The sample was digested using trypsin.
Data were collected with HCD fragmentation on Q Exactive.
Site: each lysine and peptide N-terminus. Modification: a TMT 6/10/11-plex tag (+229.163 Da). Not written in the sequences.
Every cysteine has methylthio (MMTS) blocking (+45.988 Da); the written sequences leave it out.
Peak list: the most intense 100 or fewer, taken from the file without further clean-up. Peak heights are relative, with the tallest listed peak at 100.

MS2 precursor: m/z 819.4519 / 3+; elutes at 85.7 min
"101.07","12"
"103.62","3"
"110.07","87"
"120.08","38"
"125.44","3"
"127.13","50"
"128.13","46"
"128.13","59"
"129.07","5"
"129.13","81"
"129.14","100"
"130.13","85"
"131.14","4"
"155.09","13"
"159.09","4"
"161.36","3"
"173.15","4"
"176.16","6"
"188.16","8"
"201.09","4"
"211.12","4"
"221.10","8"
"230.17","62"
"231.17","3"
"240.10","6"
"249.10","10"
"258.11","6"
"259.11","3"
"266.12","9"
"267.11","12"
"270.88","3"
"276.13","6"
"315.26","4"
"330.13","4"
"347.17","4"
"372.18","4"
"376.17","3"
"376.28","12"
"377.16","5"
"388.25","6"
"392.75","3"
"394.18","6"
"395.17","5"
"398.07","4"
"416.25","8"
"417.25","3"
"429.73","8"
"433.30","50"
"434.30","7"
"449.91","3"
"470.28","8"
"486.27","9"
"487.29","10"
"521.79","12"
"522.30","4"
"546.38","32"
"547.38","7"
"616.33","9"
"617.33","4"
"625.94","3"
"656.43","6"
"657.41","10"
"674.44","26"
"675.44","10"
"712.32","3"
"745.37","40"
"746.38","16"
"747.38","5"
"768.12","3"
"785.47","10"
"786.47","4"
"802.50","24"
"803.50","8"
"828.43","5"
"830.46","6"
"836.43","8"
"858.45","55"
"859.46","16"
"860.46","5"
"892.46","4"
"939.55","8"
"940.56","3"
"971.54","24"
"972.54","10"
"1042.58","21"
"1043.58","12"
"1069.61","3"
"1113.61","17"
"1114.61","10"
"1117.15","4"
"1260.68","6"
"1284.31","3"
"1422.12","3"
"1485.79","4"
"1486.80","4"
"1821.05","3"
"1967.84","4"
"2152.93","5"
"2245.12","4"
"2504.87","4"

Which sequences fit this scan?
WAEELIAAFQEHQQLGK
How sure: 0.99

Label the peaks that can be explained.
101.07 is Q immonium, 110.07 is H immonium, 120.08 is F immonium, 127.13 is reporter ion, 128.13 is reporter ion, 128.13 is reporter ion, 129.13 is reporter ion, 129.14 is reporter ion, 130.13 is reporter ion, 131.14 is reporter ion, 159.09 is W immonium, 201.09 is int AE, 230.17 is cleaved tag, 231.17 is cleaved tag M+1, 240.10 is int QE-H2O, 249.10 is int EH-H2O, 258.11 is int QE, 266.12 is int HQ, 267.11 is int EH, 276.13 is int FQ, 330.13 is int AEE, 347.17 is int AFQ, 372.18 is int EEL, 376.28 is y1, 377.16 is int QEH-H2O, 388.25 is a1, 394.18 is int HQQ, 395.17 is int QEH, 416.25 is b1, 417.25 is b1 M+1, 433.30 is y2, 434.30 is y2 M+1, 470.28 is y6++, 487.29 is b2, 546.38 is y3, 547.38 is y3 M+1, 616.33 is b3, 617.33 is b3 M+1, 656.43 is y4-H2O, 657.41 is y4-NH3, 674.44 is y4, 675.44 is y4 M+1, 745.37 is b4, 746.38 is b4 M+1, 747.38 is b4 M+2, 785.47 is y5-NH3, 786.47 is y5-NH3 M+1, 802.50 is y5, 803.50 is y5 M+1, 830.46 is a5, 858.45 is b5, 859.46 is b5 M+1, 860.46 is b5 M+2, 939.55 is y6, 940.56 is y6 M+1, 971.54 is b6, 972.54 is b6 M+1, 1042.58 is b7, 1043.58 is b7 M+1, 1113.61 is b8, 1114.61 is b8 M+1, 1260.68 is b9, 1485.79 is y11, 1486.80 is y11 M+1

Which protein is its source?
Citramalyl-CoA lyase, mitochondrial (CLYBL, G1T601), residues 297 to 313.

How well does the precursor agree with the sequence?
Theoretical m/z 819.4495; mass error +3.0 ppm.

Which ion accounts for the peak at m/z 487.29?
You are looking at b2 at m/z 487.29, which corresponds to the first 2 residues (WA), charge 1+.

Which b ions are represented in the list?
b1, b2, b3, b4, b5, b6, b7, b8 and b9.